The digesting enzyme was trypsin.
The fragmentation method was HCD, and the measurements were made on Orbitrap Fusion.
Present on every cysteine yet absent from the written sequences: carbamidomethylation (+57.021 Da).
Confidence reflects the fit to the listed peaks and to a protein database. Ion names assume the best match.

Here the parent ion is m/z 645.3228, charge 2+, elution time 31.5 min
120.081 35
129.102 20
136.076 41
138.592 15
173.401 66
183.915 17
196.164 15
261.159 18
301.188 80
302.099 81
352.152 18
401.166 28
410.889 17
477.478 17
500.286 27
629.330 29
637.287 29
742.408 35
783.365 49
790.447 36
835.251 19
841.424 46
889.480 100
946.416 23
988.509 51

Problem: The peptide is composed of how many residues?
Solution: 12 residues in total.

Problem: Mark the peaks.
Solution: 301.188 y3; 500.286 y5; 629.330 y6; 742.408 y7; 889.480 y8; 302.099 b3; 401.166 b4; 129.102 y1-H2O; 261.159 FL internal; 120.081 F immonium

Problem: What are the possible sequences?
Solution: DGEVFLEAQPGK
Reliability: high
Other contenders: none

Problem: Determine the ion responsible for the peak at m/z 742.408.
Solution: m/z 742.408 is assigned as y7, that is, the last 7 residues (LEAQPGK), charge 1+.

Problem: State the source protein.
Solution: 3-phenylpropionate/cinnamic acid dioxygenase ferredoxin subunit (hcaC, A0A0D8FYA2), residues 94 to 105.

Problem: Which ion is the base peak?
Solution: Assignment for m/z 889.480: y8, i.e. the last 8 residues (FLEAQPGK), charge 1+.